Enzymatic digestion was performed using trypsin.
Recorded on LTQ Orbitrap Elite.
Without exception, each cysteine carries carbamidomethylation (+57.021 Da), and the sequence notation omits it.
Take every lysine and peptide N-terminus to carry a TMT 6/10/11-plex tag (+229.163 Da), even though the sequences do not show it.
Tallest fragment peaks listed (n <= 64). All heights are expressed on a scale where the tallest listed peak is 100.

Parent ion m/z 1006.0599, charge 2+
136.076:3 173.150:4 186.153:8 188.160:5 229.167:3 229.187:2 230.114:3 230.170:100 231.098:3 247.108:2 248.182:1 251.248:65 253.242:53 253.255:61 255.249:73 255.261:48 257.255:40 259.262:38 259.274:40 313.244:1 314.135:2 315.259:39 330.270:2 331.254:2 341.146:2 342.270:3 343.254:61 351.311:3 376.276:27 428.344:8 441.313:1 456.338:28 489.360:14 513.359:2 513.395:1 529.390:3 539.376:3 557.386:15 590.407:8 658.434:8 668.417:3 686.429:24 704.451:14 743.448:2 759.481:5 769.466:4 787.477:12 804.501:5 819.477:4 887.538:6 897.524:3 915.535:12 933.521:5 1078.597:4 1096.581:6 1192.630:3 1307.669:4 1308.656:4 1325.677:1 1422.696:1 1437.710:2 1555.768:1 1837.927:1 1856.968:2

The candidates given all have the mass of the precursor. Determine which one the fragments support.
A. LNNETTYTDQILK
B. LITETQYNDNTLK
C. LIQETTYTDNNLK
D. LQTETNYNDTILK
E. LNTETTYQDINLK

Answer: B

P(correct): 99%
Ion assignments: imm. Y at 136.076 | whole tag at 230.170 | a1 at 315.259 | b1 at 343.254 | y1 at 376.276 | a2 at 428.344 | b2 at 456.338 | y2 at 489.360 | a3 at 529.390 | b3-H2O at 539.376 | b3 at 557.386 | y3 at 590.407 | a4 at 658.434 | b4-H2O at 668.417 | b4 at 686.429 | y4 at 704.451 | a5 at 759.481 | b5-H2O at 769.466 | b5 at 787.477 | y5 at 819.477 | a6 at 887.538 | b6-H2O at 897.524 | b6 at 915.535 | y6 at 933.521 | b7 at 1078.597 | y7 at 1096.581 | b9 at 1307.669 | y9-NH3 at 1308.656 | y10-NH3 at 1437.710 | y11 at 1555.768